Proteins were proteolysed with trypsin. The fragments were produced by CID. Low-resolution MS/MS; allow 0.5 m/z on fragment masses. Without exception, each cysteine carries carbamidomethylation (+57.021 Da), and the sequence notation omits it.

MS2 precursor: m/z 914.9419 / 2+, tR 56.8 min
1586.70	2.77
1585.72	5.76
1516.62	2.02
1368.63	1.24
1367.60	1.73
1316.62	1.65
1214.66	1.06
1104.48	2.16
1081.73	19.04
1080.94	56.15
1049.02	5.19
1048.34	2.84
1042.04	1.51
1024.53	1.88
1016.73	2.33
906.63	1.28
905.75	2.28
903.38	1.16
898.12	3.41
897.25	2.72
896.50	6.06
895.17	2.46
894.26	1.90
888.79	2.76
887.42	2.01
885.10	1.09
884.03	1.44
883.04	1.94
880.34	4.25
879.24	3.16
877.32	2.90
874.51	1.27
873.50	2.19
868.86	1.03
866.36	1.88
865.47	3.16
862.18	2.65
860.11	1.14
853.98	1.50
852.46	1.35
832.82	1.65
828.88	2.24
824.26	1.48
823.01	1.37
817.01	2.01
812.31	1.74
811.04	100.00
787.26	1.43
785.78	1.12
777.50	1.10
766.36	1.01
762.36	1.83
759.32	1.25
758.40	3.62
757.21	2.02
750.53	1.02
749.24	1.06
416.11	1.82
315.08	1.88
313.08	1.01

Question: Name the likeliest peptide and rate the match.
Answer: VPTSQYEFGANYIDPK, probability 0.99

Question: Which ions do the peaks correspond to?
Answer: 817.01 = y14++, 865.47 = y15++, 877.32 = y8, 1585.72 = b14, 1586.70 = b14 iso1

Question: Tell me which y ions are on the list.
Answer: y8, y14 and y15.